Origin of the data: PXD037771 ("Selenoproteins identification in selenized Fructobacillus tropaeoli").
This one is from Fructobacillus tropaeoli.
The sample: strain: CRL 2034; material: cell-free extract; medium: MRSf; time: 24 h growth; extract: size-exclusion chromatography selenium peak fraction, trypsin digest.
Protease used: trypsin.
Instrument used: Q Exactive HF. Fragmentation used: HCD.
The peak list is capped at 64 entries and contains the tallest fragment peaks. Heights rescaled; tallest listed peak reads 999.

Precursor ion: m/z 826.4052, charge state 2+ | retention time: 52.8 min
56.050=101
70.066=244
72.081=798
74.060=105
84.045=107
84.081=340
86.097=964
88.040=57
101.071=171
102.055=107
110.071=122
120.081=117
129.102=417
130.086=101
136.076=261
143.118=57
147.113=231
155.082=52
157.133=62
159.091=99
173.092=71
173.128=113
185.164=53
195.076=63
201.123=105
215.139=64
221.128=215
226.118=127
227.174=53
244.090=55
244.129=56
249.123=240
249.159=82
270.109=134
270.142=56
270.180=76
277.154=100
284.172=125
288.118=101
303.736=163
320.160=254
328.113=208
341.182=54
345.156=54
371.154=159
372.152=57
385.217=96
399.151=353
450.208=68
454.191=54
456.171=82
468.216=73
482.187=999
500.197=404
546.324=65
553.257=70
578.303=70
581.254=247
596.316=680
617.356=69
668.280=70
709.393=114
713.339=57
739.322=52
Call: [Gln->pyro-Glu]-QTDATVSAWLPNTHK - secure
Modified residues: cyclisation to pyroglutamate on the N-terminus | Molecular formula: C73H110N20O24 | Theoretical neutral mass: 1650.8002 Da | Share of listed intensity explained: 74% | Bond coverage: 8 of 14 | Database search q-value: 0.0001 | Order not shown by the fragments: Q1-D3, V6-W9, P11-N12
Ions assigned: P immonium (70.066), V immonium (72.081), T immonium (74.060), a1 (84.045), K-NH3 immonium (84.081), L/I immonium (86.097), D immonium (88.040), Q immonium (101.071), H immonium (110.071), y1-H2O (129.102), y1-NH3 (130.086), y1 (147.113), AT-H2O internal (155.082), W immonium (159.091), AT internal (173.092), TV-CO internal (173.128), b2-H2O (195.076), TV internal (201.123), TDA-H2O internal (270.109), y2 (284.172), TDA internal (288.118), b3 (328.113), SAW internal (345.156), a4 (371.154), y3 (385.217), b4 (399.151), PNTH internal (450.208), b5-H2O (482.187), b5 (500.197), y5-H2O (578.303), b6-H2O (581.254), y5 (596.316), b7-H2O (668.280), y6 (709.393), b8-H2O (739.322)